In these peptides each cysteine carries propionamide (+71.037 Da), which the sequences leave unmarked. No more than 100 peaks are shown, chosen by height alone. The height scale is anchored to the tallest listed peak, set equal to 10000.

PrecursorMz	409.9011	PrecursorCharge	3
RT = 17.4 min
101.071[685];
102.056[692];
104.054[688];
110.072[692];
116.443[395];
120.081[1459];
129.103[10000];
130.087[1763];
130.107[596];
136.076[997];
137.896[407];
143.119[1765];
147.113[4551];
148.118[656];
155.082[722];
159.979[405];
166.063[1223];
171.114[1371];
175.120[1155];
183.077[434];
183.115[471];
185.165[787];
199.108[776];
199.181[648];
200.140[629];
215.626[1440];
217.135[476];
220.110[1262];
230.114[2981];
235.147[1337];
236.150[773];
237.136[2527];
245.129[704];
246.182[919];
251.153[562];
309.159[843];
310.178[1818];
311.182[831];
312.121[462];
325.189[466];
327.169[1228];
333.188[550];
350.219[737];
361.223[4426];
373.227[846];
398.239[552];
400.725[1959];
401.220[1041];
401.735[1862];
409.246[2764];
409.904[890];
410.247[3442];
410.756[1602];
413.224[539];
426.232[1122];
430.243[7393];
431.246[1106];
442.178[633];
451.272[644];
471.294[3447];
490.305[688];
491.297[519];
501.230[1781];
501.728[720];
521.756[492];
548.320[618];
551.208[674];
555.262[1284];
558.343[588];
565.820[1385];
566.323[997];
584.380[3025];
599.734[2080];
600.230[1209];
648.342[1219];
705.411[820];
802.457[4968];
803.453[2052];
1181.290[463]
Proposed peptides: {"PTQVPFKPTGR": "99%"}
Mods: none; Theoretical neutral mass: 1226.6772 Da; Mass error: +3.5 ppm; Share of listed intensity explained: 30%; Cleavages seen: 9 of 10; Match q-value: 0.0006; Precursor neutral mass: 1226.681 Da; Termini: one end was not made by the enzyme; Order not shown by the fragments: T9-G10
Peak identities: y4+ at 430.24; y7+ at 802.46; y7++ at 401.74; immonium F at 120.08; y4++ at 215.63; y10++ at 565.82; a2+ at 171.11; b3+ at 327.17; y1+ at 175.12; b4+ at 426.23; y4+ isotope at 431.25; y10++ isotope at 566.32; precursor+++ at 409.90; internal PFK at 373.23; b3-H2O+ at 309.16; y6+ at 705.41; b2+ at 199.11; immonium Q at 101.07; y8++ at 451.27; y5+ at 558.34; a4+ at 398.24; y3+ at 333.19; y4-NH3+ at 413.22; internal QVP at 325.19

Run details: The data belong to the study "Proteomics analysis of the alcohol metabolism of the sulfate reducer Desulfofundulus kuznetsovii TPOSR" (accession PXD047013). The sample analysed here came from Desulfofundulus sp. TPOSR. Protein digestion was performed with trypsin. Instrument: Orbitrap Exploris 480 (fragmentation by HCD).